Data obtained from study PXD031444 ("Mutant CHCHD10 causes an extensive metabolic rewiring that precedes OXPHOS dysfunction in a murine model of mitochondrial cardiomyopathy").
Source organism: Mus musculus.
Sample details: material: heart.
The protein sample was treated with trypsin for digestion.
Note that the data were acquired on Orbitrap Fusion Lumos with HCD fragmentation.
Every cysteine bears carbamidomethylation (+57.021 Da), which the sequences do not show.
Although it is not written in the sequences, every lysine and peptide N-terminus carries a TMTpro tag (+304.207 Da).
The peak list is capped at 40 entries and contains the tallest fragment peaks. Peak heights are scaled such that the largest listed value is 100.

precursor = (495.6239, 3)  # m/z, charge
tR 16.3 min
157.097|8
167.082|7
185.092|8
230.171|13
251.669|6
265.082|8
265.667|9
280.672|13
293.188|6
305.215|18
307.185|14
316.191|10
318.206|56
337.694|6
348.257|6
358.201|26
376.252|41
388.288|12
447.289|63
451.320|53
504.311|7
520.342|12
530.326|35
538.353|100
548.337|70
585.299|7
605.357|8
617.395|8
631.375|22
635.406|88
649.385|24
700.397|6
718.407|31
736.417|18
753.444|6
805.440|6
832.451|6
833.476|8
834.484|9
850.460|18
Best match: AATTSNPSK
Conf.: 99%
Modified residues: only the fixed ones; Molecular formula: C51[13C]14H111N13[15N]4O21; Monoisotopic mass: 1483.8492 Da; Mass error: +0.5 ppm; Intensity explained: 79%; Bonds covered: 8 of 8; Protein: Cysteine and glycine-rich protein 3 (Csrp3, P50462); Taxon: Mus musculus; Precursor neutral mass: 1483.850 Da; Residues whose order the peaks leave open: none
Fragment ions:
157.097|8 int. PS-CO
167.082|7 int. PS-H2O
185.092|8 int. PS
230.171|13 unassigned
251.669|6 unassigned
265.082|8 unassigned
265.667|9 unassigned
280.672|13 unassigned
293.188|6 unassigned
305.215|18 cleaved tag
307.185|14 unassigned
316.191|10 unassigned
318.206|56 y3^2
337.694|6 unassigned
348.257|6 a1
358.201|26 unassigned
376.252|41 b1
388.288|12 unassigned
447.289|63 b2
451.320|53 y1
504.311|7 unassigned
520.342|12 a3
530.326|35 b3-H2O
538.353|100 y2
548.337|70 b3
585.299|7 unassigned
605.357|8 unassigned
617.395|8 y3-H2O
631.375|22 b4-H2O
635.406|88 y3
649.385|24 b4
700.397|6 unassigned
718.407|31 b5-H2O
736.417|18 b5
753.444|6 unassigned
805.440|6 unassigned
832.451|6 b6-H2O
833.476|8 unassigned
834.484|9 unassigned
850.460|18 b6